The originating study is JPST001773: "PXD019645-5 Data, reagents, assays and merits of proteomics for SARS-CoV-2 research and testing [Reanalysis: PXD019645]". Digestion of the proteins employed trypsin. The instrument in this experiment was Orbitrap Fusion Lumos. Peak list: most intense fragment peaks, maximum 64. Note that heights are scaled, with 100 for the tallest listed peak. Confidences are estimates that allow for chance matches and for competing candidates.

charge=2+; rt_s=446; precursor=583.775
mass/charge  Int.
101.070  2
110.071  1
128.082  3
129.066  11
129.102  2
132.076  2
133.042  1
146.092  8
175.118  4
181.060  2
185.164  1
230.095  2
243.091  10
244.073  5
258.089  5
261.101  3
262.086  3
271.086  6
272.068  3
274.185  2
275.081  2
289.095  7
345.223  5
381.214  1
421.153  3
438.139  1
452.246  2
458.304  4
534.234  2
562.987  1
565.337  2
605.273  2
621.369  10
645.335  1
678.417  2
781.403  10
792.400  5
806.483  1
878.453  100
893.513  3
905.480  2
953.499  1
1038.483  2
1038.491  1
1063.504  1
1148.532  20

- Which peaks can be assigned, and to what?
  878.45 (y7), 781.40 (y6), 621.37 (y5), 289.10 (b2), 271.09 (b2-H2O), 258.09 (int(C(cam)P)), 345.22 (y3), 458.30 (y4), 175.12 (y1), 272.07 (b2-NH3), 421.15 (int(PC(cam)Y)), 261.10 (a2), 230.10 (int(C(cam)P-CO)), 101.07 (a1), 1038.48 (y8), 274.19 (y2), 534.23 (int(PC(cam)YL)), 605.27 (int(PC(cam)YLA)), 133.04 (C(cam) immonium)

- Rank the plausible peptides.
  QC(cam)PC(cam)YLAVR
How sure: confident, 99%

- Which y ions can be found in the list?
  y1, y2, y3, y4, y5, y6, y7 and y8.

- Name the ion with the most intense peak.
  m/z 878.453 is y7: the last 7 residues (PCYLAVR), charge 1+.

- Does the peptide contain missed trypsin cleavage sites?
  Missed cleavages: none.

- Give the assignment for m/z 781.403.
  The ion y6 accounts for m/z 781.403: the last 6 residues (CYLAVR), charge 1+.